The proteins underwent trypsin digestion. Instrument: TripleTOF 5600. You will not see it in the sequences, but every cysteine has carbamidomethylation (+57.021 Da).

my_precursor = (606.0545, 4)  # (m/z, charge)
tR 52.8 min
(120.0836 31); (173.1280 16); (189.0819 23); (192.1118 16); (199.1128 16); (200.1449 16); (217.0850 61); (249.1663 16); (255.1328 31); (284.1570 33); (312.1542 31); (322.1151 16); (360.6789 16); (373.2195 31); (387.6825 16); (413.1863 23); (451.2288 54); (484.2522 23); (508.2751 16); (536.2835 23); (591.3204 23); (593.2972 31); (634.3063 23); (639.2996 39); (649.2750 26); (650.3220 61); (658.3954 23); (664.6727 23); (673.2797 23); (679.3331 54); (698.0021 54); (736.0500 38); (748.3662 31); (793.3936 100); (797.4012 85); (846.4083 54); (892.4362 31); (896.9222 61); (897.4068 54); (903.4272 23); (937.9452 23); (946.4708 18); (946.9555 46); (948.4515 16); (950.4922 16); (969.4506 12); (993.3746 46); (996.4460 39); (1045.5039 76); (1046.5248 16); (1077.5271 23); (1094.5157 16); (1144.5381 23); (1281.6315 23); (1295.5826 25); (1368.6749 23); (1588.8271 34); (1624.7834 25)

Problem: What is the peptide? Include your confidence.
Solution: DTLTVVTADHSHVFTFGGYTPR (confidence 0.99)

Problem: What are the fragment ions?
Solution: F immonium 120.0836 | b2 217.0850 | b3-H2O 312.1542 | y3 373.2195 | y4 536.2835 | y5 593.2972 | b12^2 639.2996 | y6 650.3220 | y19^3 698.0021 | y7 797.4012 | y15^2 846.4083 | y16^2 896.9222 | y17-NH3^2 937.9452 | y17^2 946.4708 | y9 1045.5039 | y19^2 1046.5248 | y11 1281.6315 | y12 1368.6749 | b15 1624.7834

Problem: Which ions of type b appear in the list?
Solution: b2, b12 and b15.

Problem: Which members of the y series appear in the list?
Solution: y3, y4, y5, y6, y7, y9, y11, y12, y15, y16, y17 and y19.